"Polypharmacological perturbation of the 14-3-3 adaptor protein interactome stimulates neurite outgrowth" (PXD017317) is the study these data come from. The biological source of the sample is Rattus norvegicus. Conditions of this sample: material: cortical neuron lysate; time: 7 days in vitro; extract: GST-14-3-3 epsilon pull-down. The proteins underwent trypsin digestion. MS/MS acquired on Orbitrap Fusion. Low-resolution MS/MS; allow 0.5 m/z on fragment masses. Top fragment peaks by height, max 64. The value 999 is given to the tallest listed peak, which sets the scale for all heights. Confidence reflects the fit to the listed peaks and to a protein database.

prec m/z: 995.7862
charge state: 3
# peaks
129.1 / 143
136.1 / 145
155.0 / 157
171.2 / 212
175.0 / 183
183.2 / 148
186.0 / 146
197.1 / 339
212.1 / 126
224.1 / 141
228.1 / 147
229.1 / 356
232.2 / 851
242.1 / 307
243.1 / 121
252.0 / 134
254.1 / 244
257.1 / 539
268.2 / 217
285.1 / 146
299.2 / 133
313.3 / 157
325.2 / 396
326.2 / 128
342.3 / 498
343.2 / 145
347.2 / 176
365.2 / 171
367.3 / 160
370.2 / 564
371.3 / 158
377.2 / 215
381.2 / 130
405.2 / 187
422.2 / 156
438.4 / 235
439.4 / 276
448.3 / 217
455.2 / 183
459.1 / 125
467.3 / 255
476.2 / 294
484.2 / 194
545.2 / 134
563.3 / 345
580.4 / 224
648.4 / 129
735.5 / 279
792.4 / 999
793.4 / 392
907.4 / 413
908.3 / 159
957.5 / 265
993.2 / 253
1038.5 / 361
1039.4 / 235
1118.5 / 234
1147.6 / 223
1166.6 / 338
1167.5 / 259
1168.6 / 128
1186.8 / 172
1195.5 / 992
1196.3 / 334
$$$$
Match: LGAGALNPGSYASLEDTSDKMDGTASEDGR (prob. 0.99)
Molecular formula: C121H193N35O51S
Explained intensity: 52%
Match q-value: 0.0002
Order not fixed by the main ion series: L1-G2, L6-N7, P8-Y11, S13-D19, G23-A25
Annotation: y1 +R 175.0, y2 +G 232.2, y3 +D 347.2, y4 +E 476.2, y5 +S 563.3, y8 +GTA 792.4, y9 +D 907.4, y10 +M 1038.5, y11 +K 1166.6, y18 2+ 957.5, y19 2+ +A 993.2, y23 2+ 1195.5, b2 +LG 171.2, b3 +A 242.1, b4 +G 299.2, b5 +A 370.2, y5-H2O 545.2, b3-H2O 224.1, b7-NH3 or b13 2+ 580.4, y7 or y14 2+ 735.5, immonium Y 136.1, b5 isotope 371.3, y8 isotope 793.4, y9 isotope 908.3, y10 isotope 1039.4, y11 isotope 1167.5